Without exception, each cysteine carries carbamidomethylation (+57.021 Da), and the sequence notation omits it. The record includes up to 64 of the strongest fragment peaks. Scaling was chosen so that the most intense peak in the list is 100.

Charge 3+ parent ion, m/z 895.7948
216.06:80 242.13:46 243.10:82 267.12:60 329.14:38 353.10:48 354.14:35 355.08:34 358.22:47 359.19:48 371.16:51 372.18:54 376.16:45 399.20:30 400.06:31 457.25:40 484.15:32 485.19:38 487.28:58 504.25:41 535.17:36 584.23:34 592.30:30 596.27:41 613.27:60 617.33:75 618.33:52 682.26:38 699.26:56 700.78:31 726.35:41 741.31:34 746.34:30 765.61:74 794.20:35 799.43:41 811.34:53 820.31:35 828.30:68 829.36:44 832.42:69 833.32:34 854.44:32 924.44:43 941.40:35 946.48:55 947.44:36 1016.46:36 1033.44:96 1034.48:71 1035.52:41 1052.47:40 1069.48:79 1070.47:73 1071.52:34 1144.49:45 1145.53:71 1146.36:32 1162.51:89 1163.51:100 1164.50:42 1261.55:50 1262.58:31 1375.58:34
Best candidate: SQLQNQELQIELVESNSQLQQTK
Estimated confidence: very high
Modifications: none | Chemical formula: C112H189N33O43 | Calculated mass: 2684.3617 Da | Matched intensity: 36% | Backbone bonds with an ion: 15 of 22 | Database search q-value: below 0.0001 | Source protein: Chromosome segregation ATPase-like protein (Tery_1497, Q115P0) | Protein positions: 880-902 | Measured neutral mass: 2684.363 Da | Order not fixed by the main ion series: S1-Q2, N5-Q6, I10-L12, S17-Q18, Q21-K23
Identified fragments: {"y9": 1033.44, "y10": 1162.51, "b2": 216.06, "b9": 1069.48, "y5": 617.33, "y9 13C": 1034.48, "y7": 832.42, "b7": 828.30, "b6": 699.26, "y8": 946.48, "y11": 1261.55, "y3": 376.16, "b7 13C": 829.36, "y4": 504.25, "b4": 457.25, "b3": 329.14, "y8 13C": 947.44, "b8": 941.40, "y7 13C": 833.32, "y11 13C": 1262.58}

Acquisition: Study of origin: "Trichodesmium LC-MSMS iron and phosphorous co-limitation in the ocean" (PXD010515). Sample origin: Trichodesmium erythraeum IMS101. The sample: strain: IMS101. Proteins were subjected to digestion with trypsin. MS/MS acquired on Orbitrap Fusion. Fragment m/z values are accurate only to about 0.5.